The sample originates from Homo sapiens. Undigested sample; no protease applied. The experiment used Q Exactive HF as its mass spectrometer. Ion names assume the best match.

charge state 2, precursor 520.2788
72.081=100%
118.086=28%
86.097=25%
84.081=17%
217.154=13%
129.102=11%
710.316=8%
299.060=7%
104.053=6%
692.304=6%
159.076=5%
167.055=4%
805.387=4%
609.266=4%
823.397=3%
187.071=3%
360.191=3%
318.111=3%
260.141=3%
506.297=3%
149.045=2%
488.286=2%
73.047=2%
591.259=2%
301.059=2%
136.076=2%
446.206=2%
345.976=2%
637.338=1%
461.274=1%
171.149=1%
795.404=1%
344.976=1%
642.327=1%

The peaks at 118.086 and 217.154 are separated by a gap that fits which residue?
The interval measures 99.068 and matches valine (V), residue mass 99.068.

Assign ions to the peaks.
72.081 → imm(V)
84.081 → imm(K-NH3)
86.097 → imm(L/I)
104.053 → imm(M)
118.086 → y1
136.076 → imm(Y)
159.076 → a2
187.071 → b2
217.154 → y2
260.141 → MK internal
318.111 → b3
446.206 → b4
506.297 → KYTI internal
591.259 → b5-H2O
609.266 → b5
692.304 → b6-H2O
710.316 → b6
795.404 → a7
805.387 → b7-H2O
823.397 → b7

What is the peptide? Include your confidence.
1. DAMKYTIVV [99%]

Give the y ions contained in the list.
y1 and y2.

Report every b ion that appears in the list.
b2, b3, b4, b5, b6 and b7.

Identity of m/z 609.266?
The ion b5 gives the peak at m/z 609.266; it corresponds to the first 5 residues (DAMKY), charge 1+.

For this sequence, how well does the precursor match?
Calculated m/z 520.2783 implies an error of +1.0 ppm.